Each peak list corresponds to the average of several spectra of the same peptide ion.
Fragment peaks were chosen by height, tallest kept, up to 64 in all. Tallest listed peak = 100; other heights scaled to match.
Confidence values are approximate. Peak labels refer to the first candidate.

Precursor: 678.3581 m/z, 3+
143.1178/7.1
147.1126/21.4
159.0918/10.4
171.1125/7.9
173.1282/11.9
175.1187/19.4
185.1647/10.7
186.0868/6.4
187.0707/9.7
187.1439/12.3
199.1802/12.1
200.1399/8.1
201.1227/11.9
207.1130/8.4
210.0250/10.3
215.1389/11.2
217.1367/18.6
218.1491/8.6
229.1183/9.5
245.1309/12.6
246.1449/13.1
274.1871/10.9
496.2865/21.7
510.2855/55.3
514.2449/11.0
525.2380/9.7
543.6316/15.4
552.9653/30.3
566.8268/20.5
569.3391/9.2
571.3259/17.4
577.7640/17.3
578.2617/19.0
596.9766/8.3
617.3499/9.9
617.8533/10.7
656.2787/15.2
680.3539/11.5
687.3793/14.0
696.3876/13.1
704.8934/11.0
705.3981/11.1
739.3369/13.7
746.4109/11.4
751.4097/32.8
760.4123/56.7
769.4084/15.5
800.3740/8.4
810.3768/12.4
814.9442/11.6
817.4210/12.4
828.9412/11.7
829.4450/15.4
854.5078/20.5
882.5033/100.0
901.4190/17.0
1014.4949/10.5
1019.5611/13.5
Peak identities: 246.14 [y2 +LN]; 514.24 [y4 +HM]; 800.37 [y7 +GTQ]; 901.42 [y8 +T]; 1014.49 [y9 +L]; 569.34 [b5]; 882.50 [b8 +EAL]; 1019.56 [b9 +H]; 510.29 [b9++]; 566.83 [b10++ +L]; 617.35 [b11++ +T]; 696.39 [b13++ +GT]; 760.41 [b14++ +Q]; 828.94 [b15++ +H]; 229.12 [y2-NH3]; 751.41 [b7-H2O]; 687.38 [b13-H2O++]; 199.18 [a2]; 854.51 [a8]; 187.14 [int(LT-CO)]; 215.14 [int(LT)]; 217.14 [int(ML-CO)]; 245.13 [int(ML)]; 617.85 [b11++ iso1]; 829.45 [b15++ iso1]
Proposed sequence: LIARDEALHLTGTQHMLN, probability 0.99
Calculated monoisotopic mass: 2032.0524 Da
Matched intensity: 55%
Bonds covered: 9 of 17
Source protein: Ribonucleoside-diphosphate reductase 1 subunit beta (nrdB, P69924)
Residues: 234-251
Organism: Escherichia coli
Stretches of unproven order: L1-D5, E6-L8, G12-T13, L17-N18

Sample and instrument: Species of origin: Escherichia coli. Fragmentation was done with HCD.